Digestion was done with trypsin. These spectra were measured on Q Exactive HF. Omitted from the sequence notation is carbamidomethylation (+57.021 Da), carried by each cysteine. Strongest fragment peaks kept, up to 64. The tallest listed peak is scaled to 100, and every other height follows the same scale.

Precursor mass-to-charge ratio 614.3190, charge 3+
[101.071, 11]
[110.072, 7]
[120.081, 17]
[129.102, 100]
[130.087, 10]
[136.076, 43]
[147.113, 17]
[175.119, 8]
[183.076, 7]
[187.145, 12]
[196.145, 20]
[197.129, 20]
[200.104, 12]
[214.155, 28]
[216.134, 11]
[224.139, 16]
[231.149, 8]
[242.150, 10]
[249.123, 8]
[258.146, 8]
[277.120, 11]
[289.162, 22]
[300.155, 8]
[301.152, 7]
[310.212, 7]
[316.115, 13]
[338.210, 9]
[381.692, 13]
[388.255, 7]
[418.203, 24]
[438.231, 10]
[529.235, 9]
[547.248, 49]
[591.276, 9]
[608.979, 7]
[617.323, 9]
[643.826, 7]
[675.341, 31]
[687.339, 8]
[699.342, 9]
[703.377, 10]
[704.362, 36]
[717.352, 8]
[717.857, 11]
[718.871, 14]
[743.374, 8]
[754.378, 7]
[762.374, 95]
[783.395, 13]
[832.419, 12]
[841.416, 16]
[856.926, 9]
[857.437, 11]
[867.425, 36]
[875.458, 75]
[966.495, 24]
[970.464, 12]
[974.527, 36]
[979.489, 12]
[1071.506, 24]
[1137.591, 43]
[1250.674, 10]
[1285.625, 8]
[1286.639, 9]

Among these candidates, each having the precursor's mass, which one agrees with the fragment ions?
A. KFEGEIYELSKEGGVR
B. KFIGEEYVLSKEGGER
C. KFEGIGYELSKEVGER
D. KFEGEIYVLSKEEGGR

D

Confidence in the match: confident
Fragment ions:
175.119: y1
289.162: y3
418.203: y4
547.248: y5
675.341: y6
762.374: y7
381.692: y7++
875.458: y8
438.231: y8++
974.527: y9
1137.591: y10
1250.674: y11
718.871: y13++
783.395: y14++
856.926: y15++
591.276: b5
704.362: b6
867.425: b7
966.495: b8
529.235: y5-H2O
617.323: y11-NH3++
687.339: b6-NH3
703.377: b12-H2O++
216.134: internal SK
249.123: internal FE-CO
258.146: internal KE
277.120: internal FE
300.155: internal GEI
316.115: internal EGE
120.081: imm(F)
136.076: imm(Y)